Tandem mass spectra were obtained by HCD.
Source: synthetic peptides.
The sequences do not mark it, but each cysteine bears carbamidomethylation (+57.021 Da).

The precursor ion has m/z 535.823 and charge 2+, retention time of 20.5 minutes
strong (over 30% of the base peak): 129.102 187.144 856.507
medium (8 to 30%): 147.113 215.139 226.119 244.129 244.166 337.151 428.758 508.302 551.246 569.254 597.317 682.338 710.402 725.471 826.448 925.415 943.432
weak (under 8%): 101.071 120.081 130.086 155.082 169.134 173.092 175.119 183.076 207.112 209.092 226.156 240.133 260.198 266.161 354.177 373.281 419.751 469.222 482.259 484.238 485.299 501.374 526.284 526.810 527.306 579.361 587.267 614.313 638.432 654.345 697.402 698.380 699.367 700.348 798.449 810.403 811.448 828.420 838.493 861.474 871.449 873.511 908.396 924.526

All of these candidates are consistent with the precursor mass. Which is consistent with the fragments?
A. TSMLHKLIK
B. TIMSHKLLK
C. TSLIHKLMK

Option B: TIMSHKLLK. b and y ions matched in the spectrum: 8 for A, 12 for B and 3 for C.

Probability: 0.99
Interpreted peaks:
- y1-H2O, 129.102
- y1-NH3, 130.086
- y1, 147.113
- a2, 187.144
- b2, 215.139
- y2, 260.198
- y3, 373.281
- y7-H2O^2, 419.751
- y7^2, 428.758
- IMSH internal, 469.222
- y8^2, 485.299
- y4, 501.374
- prec-H2O^2, 526.810
- prec-NH3^2, 527.306
- y5, 638.432
- y6, 725.471
- b7, 811.448
- y7-H2O, 838.493
- y7, 856.507
- b8, 924.526